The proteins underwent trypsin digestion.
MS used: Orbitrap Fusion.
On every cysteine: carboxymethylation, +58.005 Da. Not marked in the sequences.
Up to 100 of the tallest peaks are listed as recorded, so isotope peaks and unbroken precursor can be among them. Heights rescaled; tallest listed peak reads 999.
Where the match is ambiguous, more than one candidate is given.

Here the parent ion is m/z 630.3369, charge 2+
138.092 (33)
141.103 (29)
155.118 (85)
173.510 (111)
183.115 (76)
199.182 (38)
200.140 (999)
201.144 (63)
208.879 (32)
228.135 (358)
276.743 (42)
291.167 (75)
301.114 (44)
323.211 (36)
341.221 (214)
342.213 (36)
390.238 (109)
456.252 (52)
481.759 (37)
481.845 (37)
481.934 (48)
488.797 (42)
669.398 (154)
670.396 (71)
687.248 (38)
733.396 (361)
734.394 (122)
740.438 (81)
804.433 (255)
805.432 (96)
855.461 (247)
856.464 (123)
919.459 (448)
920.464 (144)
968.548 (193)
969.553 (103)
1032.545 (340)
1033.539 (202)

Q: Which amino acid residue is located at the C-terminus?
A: K, lysine.

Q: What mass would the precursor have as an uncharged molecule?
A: (m/z − 1.00728) × 2 = 1258.659 Da.

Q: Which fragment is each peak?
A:
a2 200.140
a2 iso1 201.144
b2 228.135
y3 291.167
b3-H2O 323.211
b3 341.221
y4 390.238
b4 456.252
y7-CH4SO 669.398
y7-CH4SO iso1 670.396
y7 733.396
y7 iso1 734.394
y8-CH4SO 740.438
y8 804.433
y8 iso1 805.432
y9-CH4SO 855.461
y9-CH4SO iso1 856.464
y9 919.459
y9 iso1 920.464
y10-CH4SO 968.548
y10-CH4SO iso1 969.553
y10 1032.545
y10 iso1 1033.539

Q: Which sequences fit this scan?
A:
1. NLLDAPM(+15.99)VVGSK (99%)

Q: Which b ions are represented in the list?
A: b2, b3 and b4.

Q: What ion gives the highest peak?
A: m/z 200.140, ion a2, the first 2 residues (NL), charge 1+, minus CO.